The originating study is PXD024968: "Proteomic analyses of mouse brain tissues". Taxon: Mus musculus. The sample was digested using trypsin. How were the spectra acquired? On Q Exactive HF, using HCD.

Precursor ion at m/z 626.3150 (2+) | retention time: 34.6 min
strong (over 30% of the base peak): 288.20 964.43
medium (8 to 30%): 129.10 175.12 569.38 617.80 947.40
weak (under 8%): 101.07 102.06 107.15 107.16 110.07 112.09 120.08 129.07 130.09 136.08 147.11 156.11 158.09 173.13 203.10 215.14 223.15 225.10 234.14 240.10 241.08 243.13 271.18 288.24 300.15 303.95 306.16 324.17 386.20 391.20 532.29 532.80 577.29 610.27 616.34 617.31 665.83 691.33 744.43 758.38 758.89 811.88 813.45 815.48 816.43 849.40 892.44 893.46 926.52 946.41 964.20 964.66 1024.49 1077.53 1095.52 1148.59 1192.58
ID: RAYWNASDLR, firm, 99%
Mods: none
Bond coverage: 7 of 9
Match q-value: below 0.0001
From protein: Nebulin (Neb, A0A571BF58)
Protein positions: 5980-5989
Order not shown by the fragments: Y3-W4, A6-S7
Assignments: 175.12: y1 +R, 288.20: y2 +L, 1024.49: y8, 1095.52: y9 +A, 577.29: b4, 691.33: b5 +N, 849.40: b7 +AS, 964.43: b8 +D, 158.09: y1-NH3, 271.18: y2-NH3, 386.20: y3-NH3, 946.41: b8-H2O, 947.40: b8-NH3, 617.31: p-H2O(2+), 617.80: p-NH3(2+), 112.09: immonium R-NH3, 136.08: immonium Y